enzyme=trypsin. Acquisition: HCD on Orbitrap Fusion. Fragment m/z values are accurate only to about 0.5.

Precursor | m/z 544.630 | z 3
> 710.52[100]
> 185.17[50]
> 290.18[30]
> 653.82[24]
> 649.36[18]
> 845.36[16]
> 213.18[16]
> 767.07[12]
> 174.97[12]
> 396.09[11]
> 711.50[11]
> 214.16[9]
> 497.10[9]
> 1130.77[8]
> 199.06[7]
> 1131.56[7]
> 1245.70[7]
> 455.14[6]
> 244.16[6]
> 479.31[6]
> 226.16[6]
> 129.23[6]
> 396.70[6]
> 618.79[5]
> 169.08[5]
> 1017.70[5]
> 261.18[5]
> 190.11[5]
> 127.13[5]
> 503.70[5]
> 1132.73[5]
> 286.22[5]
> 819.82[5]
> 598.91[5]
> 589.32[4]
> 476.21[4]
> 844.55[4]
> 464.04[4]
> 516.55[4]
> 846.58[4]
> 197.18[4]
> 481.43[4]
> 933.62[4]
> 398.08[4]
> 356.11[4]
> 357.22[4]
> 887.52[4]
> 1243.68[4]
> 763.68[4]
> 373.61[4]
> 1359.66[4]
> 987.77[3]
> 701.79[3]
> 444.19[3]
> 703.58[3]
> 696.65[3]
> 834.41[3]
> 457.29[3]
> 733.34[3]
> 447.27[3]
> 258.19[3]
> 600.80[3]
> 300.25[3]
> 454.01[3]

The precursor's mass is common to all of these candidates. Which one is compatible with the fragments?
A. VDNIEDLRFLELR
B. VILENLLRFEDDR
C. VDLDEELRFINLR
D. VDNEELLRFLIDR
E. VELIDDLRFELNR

It is B, VILENLLRFEDDR. How many b and y ions does each candidate match? 2 for A, 9 for B, 4 for C, 6 for D and 5 for E.

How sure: 0.99
Explained peaks:
174.97 y1+
290.18 y2+
589.32 y9++
653.82 y10++
710.52 y11++
767.07 y12++
213.18 b2+
455.14 b4+
185.17 a2+